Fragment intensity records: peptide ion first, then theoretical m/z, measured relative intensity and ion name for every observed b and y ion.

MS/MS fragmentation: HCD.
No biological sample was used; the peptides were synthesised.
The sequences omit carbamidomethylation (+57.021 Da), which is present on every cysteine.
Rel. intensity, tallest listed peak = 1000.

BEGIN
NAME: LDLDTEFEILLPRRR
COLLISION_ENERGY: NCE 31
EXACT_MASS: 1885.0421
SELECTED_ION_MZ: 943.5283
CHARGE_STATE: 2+
ion 175.119: 1000 y1
ion 229.118: 46 b2
ion 331.220: 48 y2
ion 342.202: 17 b3
ion 457.229: 25 b4
ion 462.317: 96 y7(2+)
ion 526.838: 19 y8(2+)
ion 584.374: 41 y4
ion 600.372: 122 y9(2+)
ion 664.893: 22 y10(2+)
ion 687.320: 19 b6
ion 697.458: 11 y5
ion 715.417: 635 y11(2+)
ion 772.931: 37 y12(2+)
ion 829.473: 788 y13(2+)
ion 834.388: 13 b7
ion 856.473: 35 b14(2+)
ion 886.986: 18 y14(2+)
ion 963.431: 43 b8
ion 1076.515: 21 b9
ion 1189.599: 22 b10
ion 1555.837: 19 b13
ion 1711.938: 94 b14
END

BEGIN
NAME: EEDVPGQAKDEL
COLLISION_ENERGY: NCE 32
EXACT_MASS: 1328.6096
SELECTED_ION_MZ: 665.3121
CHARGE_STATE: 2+
ion 132.102: 20 y1
ion 259.092: 63 b2
ion 261.145: 3 y2
ion 374.119: 302 b3
ion 376.171: 5 y3
ion 429.222: 166 y8(2+)
ion 473.188: 30 b4
ion 478.756: 6 y9(2+)
ion 504.266: 95 y4
ion 570.241: 4 b5
ion 575.304: 93 y5
ion 703.362: 23 y6
ion 760.384: 80 y7
ion 857.436: 1000 y8
ion 956.505: 37 y9
ion 1069.480: 7 b10
ion 1071.532: 34 y10
ion 1198.522: 6 b11
END

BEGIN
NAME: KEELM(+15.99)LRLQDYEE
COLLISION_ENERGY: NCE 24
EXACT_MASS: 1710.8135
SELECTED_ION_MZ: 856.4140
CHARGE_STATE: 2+
ion 148.060: 34 y1
ion 258.145: 53 b2
ion 277.103: 68 y2
ion 387.187: 53 b3
ion 440.166: 111 y3
ion 500.271: 71 b4
ion 555.193: 46 y4
ion 579.321: 113 b9(2+)
ion 636.834: 509 b10(2+)
ion 647.307: 28 b5
ion 683.252: 34 y5
ion 718.366: 413 b11(2+)
ion 760.391: 83 b6
ion 782.887: 1000 b12(2+)
ion 792.367: 42 y12(2+)
ion 796.336: 31 y6
ion 916.492: 47 b7
ion 952.437: 67 y7
ion 1029.576: 53 b8
ion 1065.521: 85 y8
ion 1157.635: 86 b9
ion 1212.557: 71 y9
ion 1272.662: 70 b10
ion 1325.641: 57 y10
ion 1435.725: 18 b11
ion 1454.683: 44 y11
END

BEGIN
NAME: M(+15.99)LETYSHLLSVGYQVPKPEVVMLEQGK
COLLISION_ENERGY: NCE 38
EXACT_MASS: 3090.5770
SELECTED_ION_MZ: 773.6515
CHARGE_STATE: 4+
ion 147.113: 467 y1
ion 204.134: 635 y2
ion 261.127: 743 b2
ion 332.193: 266 y3
ion 390.169: 350 b3
ion 439.689: 262 b7(2+)
ion 461.235: 458 y4
ion 565.300: 189 y10(2+)
ion 574.320: 416 y5
ion 596.289: 113 b10(2+)
ion 677.874: 155 y12(2+)
ion 705.360: 489 y6
ion 727.408: 104 y13(2+)
ion 784.431: 139 y21(3+)
ion 804.428: 340 y7
ion 901.479: 225 y24(3+)
ion 901.479: 225 y16(2+)
ion 903.497: 258 y8
ion 991.455: 155 b8
ion 994.530: 163 y18(2+)
ion 1129.592: 1000 y10
ion 1257.687: 191 y11
ion 1354.740: 694 y12
END

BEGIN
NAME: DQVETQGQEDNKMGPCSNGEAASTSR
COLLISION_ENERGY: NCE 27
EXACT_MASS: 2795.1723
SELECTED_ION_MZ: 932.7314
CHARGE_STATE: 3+
ion 175.119: 23 y1
ion 244.093: 1000 b2
ion 343.161: 363 b3
ion 363.199: 41 y3
ion 450.231: 115 y4
ion 472.204: 182 b4
ion 521.268: 94 y5
ion 570.241: 8 y11(2+)
ion 573.251: 94 b5
ion 592.305: 140 y6
ion 618.767: 210 y12(2+)
ion 647.278: 115 y13(2+)
ion 701.310: 40 b6
ion 712.798: 39 y14(2+)
ion 721.348: 44 y7
ion 758.332: 35 b7
ion 776.846: 89 y15(2+)
ion 778.369: 169 y8
ion 833.867: 175 y16(2+)
ion 886.390: 27 b8
ion 891.381: 122 y17(2+)
ion 892.412: 133 y9
ion 909.375: 6 b16(2+)
ion 955.902: 173 y18(2+)
ion 979.444: 151 y10
ion 1015.433: 27 b9
ion 1019.931: 84 y19(2+)
ion 1048.442: 650 y20(2+)
ion 1102.945: 6 b20(2+)
ion 1112.471: 155 y21(2+)
ion 1130.460: 8 b10
ion 1139.475: 37 y11
ion 1162.995: 472 y22(2+)
ion 1227.516: 440 y23(2+)
ion 1236.527: 137 y12
ion 1244.503: 11 b11
ion 1277.051: 209 y24(2+)
ion 1293.549: 264 y13
ion 1372.598: 6 b12
ion 1424.589: 98 y14
ion 1503.638: 38 b13
ion 1552.684: 8 y15
ion 1560.659: 29 b14
ion 1666.727: 17 y16
ion 1910.797: 6 y18
END

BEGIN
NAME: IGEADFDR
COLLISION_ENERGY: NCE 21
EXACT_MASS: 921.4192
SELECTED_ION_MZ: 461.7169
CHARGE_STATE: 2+
ion 171.113: 347 b2
ion 175.119: 45 y1
ion 276.624: 10 y4(2+)
ion 290.146: 67 y2
ion 300.155: 186 b3
ion 312.143: 4 y5(2+)
ion 371.193: 83 b4
ion 376.664: 50 y6(2+)
ion 405.175: 19 y7(2+)
ion 437.214: 111 y3
ion 486.219: 42 b5
ion 552.241: 229 y4
ion 623.278: 410 y5
ion 748.315: 8 b7
ion 752.321: 357 y6
ion 809.342: 1000 y7
END

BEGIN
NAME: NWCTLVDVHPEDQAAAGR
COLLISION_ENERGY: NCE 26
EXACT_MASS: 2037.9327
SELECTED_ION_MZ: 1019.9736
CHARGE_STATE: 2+
ion 175.119: 16 y1
ion 232.140: 63 y2
ion 301.130: 87 b2
ion 303.178: 79 y3
ion 374.215: 47 y4
ion 445.252: 49 y5
ion 461.160: 117 b3
ion 562.208: 92 b4
ion 573.310: 220 y6
ion 633.297: 24 y12(2+)
ion 675.292: 136 b5
ion 682.831: 43 y13(2+)
ion 688.337: 78 y7
ion 774.360: 147 b6
ion 789.897: 56 y15(2+)
ion 869.912: 285 y16(2+)
ion 889.387: 210 b7
ion 914.433: 1000 y9
ion 962.952: 82 y17(2+)
ion 988.456: 178 b8
ion 1051.492: 720 y10
ion 1125.515: 535 b9
ion 1150.560: 388 y11
ion 1265.587: 386 y12
ion 1364.655: 170 y13
ion 1466.637: 93 b12
ion 1477.739: 74 y14
ion 1578.787: 26 y15
END

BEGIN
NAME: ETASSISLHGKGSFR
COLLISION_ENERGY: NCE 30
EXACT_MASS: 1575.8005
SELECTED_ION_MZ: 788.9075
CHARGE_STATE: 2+
ion 175.119: 46 y1
ion 231.098: 31 b2
ion 302.135: 22 b3
ion 322.187: 14 y2
ion 389.167: 22 b4
ion 394.712: 29 y7(2+)
ion 409.219: 17 y3
ion 451.254: 13 y8(2+)
ion 466.241: 107 y4
ion 476.199: 20 b5
ion 494.770: 60 y9(2+)
ion 551.312: 44 y10(2+)
ion 589.283: 10 b6
ion 594.336: 36 y5
ion 594.828: 66 y11(2+)
ion 638.344: 109 y12(2+)
ion 651.357: 233 y6
ion 673.862: 126 y13(2+)
ion 676.315: 11 b7
ion 724.386: 82 y14(2+)
ion 788.416: 378 y7
ion 789.399: 1000 b8
ion 901.500: 87 y8
ion 926.458: 39 b9
ion 983.479: 13 b10
ion 988.532: 283 y9
ion 1101.616: 66 y10
ion 1111.574: 18 b11
ion 1168.596: 4 b12
ion 1188.648: 65 y11
ion 1275.680: 48 y12
ion 1346.718: 35 y13
ion 1402.696: 6 b14
END

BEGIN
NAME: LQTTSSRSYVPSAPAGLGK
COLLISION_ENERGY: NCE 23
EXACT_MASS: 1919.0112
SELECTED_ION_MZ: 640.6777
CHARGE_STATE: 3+
ion 147.113: 3 y1
ion 204.134: 6 y2
ion 242.150: 271 b2
ion 271.668: 7 y6(2+)
ion 343.198: 37 b3
ion 399.229: 695 y9(2+)
ion 431.225: 13 b8(2+)
ion 448.764: 42 y10(2+)
ion 512.757: 112 b9(2+)
ion 542.330: 73 y6
ion 562.291: 261 b10(2+)
ion 610.817: 18 b11(2+)
ion 613.367: 23 y7
ion 651.862: 7 y13(2+)
ion 689.852: 16 b13(2+)
ion 695.378: 37 y14(2+)
ion 700.399: 48 y8
ion 738.894: 59 y15(2+)
ion 789.418: 139 y16(2+)
ion 797.452: 660 y9
ion 839.942: 1000 y17(2+)
ion 861.442: 12 b8
ion 896.520: 34 y10
ion 903.971: 29 y18(2+)
ion 1024.506: 88 b9
ion 1123.574: 259 b10
END